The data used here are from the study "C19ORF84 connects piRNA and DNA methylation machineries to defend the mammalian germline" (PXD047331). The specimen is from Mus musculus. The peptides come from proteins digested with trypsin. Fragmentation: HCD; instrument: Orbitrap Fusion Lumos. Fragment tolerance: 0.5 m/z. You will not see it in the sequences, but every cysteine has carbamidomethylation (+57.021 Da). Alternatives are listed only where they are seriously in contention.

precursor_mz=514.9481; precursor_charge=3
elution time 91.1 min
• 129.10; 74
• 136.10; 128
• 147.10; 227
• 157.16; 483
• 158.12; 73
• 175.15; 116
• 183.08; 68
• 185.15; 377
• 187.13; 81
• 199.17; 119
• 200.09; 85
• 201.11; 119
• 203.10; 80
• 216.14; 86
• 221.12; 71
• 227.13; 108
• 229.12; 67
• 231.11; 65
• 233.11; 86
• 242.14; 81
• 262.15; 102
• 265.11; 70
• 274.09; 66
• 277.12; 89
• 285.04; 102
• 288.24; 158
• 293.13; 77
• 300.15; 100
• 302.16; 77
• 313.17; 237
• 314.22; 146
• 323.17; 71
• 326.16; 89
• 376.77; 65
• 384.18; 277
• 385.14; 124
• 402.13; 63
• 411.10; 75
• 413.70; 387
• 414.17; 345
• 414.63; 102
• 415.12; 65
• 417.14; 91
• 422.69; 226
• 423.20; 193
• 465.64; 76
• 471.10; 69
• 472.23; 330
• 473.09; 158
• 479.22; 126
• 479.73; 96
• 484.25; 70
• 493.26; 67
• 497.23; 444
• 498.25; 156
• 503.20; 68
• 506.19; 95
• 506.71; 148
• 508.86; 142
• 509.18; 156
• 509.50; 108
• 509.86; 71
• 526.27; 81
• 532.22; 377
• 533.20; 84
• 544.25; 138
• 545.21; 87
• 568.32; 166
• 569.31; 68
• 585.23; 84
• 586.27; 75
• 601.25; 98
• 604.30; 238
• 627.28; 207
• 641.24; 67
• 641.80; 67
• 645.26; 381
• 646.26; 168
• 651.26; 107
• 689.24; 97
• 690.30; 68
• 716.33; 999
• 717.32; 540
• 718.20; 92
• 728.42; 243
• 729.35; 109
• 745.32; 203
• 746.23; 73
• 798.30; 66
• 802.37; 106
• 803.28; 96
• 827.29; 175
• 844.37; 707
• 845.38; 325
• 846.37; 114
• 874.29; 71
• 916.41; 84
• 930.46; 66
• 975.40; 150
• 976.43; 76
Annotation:
ion	m/z
y1	147.10
y2	262.15
y4	472.23
y5++	293.13
y6	745.32
y7	874.29
y8	975.40
b3	384.18
b4	497.23
b5	568.32
b7	798.30
b11++	641.24
a2	242.14
y5 or b10++	585.23
prec-H2O+++	509.18
b4 M+1	498.25
b5 M+1	569.31
y6 M+1	746.23
y8 M+1	976.43
Putative peptide: RLNIATECLPLDK
Match confidence: 0.99
Modifications: only the fixed ones
Elemental formula: C66H115N19O21S
Monoisotopic mass: 1541.8236 Da
Mass error: -0.7 ppm
Intensity explained: 19%
Bond coverage: 9 of 12
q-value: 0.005
Protein match: tRNA methyltransferase 10 homolog C (Trmt10c, Q3UFY8)
Taxon: Mus musculus
Observed mass: 1541.822 Da
Stretches of unproven order: R1-N3, P10-L11